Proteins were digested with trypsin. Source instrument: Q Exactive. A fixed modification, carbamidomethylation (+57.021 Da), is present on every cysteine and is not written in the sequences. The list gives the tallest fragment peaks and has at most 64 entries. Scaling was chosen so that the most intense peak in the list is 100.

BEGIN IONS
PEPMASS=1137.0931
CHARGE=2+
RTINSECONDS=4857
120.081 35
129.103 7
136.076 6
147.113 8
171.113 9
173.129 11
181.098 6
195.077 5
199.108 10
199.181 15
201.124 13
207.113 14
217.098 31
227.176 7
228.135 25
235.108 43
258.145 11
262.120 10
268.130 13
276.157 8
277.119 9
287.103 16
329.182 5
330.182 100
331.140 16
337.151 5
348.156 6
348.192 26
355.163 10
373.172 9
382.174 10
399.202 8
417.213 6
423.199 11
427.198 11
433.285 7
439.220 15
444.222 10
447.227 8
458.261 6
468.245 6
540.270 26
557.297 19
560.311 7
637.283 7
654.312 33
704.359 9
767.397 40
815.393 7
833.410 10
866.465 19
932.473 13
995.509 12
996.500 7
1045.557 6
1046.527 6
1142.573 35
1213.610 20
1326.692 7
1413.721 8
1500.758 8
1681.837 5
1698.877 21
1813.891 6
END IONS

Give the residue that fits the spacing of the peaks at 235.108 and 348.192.
Gap of 113.084 observed, consistent with residue mass 113.084 for leucine or isoleucine (L/I).

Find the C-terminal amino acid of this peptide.
Lysine, K.

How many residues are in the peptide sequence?
20 amino acid residues.

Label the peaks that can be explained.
{"120.081": "immonium F", "129.103": "y1-H2O", "136.076": "immonium Y", "147.113": "y1", "171.113": "internal PT-CO", "173.129": "internal SI-CO", "181.098": "internal PT-H2O", "199.108": "internal PT", "199.181": "internal II-CO", "201.124": "internal SI", "207.113": "a2", "217.098": "b2-H2O", "227.176": "internal II", "228.135": "internal IN", "235.108": "b2", "258.145": "y2-H2O", "276.157": "y2", "277.119": "internal FE", "329.182": "internal LNT", "330.182": "b3-H2O", "348.156": "internal AFE", "348.192": "b3", "373.172": "internal PTSS", "439.220": "y3", "447.227": "internal AFEV", "540.270": "y4", "557.297": "internal PTSSLA", "637.283": "y5-NH3", "654.312": "y5", "767.397": "y6", "866.465": "y7", "995.509": "y8", "1142.573": "y9", "1213.610": "y10", "1326.692": "y11", "1413.721": "y12", "1500.758": "y13", "1681.837": "y15-NH3", "1698.877": "y15"}

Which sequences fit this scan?
FSIINPTSSLAFEVLNTYEK - 0.99

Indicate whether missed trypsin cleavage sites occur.
Count: 0.